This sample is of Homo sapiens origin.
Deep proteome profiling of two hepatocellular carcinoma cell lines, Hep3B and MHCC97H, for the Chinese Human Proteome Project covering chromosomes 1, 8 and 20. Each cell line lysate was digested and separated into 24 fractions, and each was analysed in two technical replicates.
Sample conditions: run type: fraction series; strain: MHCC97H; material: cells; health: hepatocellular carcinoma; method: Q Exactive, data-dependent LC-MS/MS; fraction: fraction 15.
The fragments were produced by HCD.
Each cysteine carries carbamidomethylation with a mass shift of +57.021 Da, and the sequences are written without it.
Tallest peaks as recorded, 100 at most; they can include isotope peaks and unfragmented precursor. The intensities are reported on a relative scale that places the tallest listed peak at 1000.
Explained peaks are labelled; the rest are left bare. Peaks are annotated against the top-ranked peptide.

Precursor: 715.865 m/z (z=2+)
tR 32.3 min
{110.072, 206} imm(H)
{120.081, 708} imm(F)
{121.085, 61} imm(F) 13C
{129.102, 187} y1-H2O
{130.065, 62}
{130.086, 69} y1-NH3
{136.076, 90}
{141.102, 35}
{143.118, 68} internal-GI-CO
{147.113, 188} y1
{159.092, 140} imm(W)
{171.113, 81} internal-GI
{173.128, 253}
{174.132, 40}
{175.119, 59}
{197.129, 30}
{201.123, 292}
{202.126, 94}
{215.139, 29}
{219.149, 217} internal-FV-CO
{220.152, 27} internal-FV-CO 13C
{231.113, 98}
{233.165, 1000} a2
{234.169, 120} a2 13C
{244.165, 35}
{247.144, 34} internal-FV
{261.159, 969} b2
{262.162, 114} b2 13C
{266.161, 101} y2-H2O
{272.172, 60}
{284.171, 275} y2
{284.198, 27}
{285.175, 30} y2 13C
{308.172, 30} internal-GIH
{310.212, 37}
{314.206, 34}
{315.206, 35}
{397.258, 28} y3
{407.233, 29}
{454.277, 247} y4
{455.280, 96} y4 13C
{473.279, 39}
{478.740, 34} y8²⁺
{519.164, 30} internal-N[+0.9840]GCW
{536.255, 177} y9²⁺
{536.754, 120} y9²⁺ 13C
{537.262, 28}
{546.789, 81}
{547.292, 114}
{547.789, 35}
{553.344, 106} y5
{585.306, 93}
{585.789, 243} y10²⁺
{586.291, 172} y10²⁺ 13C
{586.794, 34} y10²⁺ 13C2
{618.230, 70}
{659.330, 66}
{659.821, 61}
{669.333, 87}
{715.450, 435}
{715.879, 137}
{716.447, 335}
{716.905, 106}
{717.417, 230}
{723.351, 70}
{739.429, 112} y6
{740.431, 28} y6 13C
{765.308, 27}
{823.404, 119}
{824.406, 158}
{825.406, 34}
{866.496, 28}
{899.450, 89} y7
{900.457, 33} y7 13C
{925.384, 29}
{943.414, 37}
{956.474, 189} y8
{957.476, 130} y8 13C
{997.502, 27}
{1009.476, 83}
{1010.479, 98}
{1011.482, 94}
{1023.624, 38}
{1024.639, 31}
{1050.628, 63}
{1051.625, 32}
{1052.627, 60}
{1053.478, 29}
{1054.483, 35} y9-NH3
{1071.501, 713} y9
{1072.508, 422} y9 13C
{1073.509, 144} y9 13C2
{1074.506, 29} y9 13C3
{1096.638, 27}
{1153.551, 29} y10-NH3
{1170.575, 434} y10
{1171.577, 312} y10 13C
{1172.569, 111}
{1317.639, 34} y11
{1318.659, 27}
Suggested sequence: IFVN[+0.9840]GCWVGIHK (firm, 99%)
Formula: C67H99N17O16S
Explained intensity: 66%
Cleavages seen: 11 of 11
From protein: DNA-directed RNA polymerase II subunit RPB2 (POLR2B, P30876)
Species: Homo sapiens
Measured neutral mass: 1429.715 Da
Order taken from the database: none